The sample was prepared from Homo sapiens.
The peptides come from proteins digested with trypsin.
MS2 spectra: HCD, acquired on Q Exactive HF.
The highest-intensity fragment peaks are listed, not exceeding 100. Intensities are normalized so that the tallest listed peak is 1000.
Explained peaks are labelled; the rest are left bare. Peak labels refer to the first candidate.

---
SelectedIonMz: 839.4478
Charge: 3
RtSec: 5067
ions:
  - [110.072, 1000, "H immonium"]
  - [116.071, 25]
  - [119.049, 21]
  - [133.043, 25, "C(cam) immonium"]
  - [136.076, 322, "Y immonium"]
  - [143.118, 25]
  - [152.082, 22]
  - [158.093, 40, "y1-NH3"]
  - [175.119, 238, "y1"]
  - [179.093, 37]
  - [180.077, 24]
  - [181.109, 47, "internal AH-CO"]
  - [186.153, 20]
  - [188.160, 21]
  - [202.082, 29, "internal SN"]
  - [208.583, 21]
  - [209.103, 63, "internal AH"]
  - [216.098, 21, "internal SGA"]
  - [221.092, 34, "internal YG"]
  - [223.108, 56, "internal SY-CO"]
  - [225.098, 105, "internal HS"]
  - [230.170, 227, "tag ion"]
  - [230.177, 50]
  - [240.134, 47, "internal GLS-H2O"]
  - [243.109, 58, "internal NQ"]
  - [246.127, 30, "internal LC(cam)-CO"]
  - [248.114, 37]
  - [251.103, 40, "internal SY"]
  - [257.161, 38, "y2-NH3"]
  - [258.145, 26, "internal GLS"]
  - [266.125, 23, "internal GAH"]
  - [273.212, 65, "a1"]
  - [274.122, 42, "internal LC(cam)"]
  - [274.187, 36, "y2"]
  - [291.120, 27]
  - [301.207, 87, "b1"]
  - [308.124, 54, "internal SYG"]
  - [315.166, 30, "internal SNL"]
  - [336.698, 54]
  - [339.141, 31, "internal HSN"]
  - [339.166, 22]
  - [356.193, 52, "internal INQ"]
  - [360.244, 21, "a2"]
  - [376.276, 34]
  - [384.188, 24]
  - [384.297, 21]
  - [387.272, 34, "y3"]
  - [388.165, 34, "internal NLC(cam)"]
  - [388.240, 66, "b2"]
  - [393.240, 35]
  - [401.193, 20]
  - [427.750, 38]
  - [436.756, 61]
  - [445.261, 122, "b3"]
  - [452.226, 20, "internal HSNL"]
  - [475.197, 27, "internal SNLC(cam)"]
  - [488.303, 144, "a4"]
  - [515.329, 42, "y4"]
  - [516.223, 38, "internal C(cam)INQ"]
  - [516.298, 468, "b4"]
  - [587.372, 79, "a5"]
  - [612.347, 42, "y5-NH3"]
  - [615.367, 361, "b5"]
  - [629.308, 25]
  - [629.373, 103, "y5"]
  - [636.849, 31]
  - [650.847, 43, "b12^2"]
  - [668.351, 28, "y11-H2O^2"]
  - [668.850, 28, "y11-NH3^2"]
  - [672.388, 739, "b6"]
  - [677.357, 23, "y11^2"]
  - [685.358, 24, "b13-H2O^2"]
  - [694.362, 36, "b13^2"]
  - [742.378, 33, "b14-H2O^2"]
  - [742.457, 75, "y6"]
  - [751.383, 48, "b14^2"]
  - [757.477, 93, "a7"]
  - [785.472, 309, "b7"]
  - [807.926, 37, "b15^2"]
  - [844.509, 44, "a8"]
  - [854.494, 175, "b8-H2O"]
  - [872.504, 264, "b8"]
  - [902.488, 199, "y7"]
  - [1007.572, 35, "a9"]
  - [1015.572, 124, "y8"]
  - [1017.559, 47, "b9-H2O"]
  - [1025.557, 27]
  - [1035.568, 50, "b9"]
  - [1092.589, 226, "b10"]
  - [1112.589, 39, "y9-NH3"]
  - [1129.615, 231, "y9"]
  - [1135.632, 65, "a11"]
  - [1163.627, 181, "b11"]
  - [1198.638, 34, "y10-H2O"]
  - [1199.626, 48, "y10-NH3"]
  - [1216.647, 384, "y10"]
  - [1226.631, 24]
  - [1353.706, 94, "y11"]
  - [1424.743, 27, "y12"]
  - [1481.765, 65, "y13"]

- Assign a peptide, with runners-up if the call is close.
  (tmt)-ASGAVGLSYGAHSNLC(cam)INQLVR, probability 0.99

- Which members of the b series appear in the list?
  b1, b2, b3, b4, b5, b6, b7, b8, b9, b10, b11, b12, b13, b14 and b15.

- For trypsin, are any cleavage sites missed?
  Missed sites: 0.

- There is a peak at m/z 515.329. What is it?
  What appears at m/z 515.329 is y4, namely the last 4 residues (QLVR), charge 1+.

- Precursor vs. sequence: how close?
  The calculated m/z equals 839.4462; accordingly, the error equals +1.9 ppm.